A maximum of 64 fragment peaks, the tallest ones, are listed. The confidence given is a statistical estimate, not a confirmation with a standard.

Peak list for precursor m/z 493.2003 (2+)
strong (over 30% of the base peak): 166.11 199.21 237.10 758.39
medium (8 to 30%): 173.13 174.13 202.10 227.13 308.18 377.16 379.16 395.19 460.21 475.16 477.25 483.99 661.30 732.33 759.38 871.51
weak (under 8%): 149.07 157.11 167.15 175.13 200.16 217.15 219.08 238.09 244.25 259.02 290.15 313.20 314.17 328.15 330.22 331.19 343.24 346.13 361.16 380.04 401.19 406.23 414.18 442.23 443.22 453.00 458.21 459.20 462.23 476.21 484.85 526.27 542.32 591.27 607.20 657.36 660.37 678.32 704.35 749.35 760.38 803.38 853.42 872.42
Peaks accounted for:
- 166.11: y1 +M[Oxidation]
- 237.10: y2 +A
- 308.18: y3 +A
- 379.16: y4 +A
- 526.27: y5 +F
- 871.51: y8 +SEE
- 202.10: b2 +NS
- 331.19: b3 +E
- 460.21: b4 +E
- 607.20: b5 +F
- 678.32: b6 +A
- 749.35: b7 +A
- 219.08: y2-18
- 290.15: y3-18
- 361.16: y4-18
- 853.42: y8-18
- 313.20: b3-18
- 442.23: b4-18
- 660.37: b6-18
- 661.30: b6-17
- 732.33: b7-17
- 803.38: b8-17
- 483.99: prec-18^2+
- 380.04: y4 13C
Rank 1: NSEEFAAAM[Oxidation] [99%]
Molecular formula: C40H60N10O17S; Share of listed intensity explained: 48%; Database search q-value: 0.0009; Neutral mass: 984.386 Da; Peptide ends: one end was not made by the enzyme; Stretches of unproven order: none

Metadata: Digest: trypsin. Mass spectrometer: Orbitrap Fusion Lumos. Fragmentation method: HCD. Fragments were measured at unit resolution, so match them within 0.5 m/z.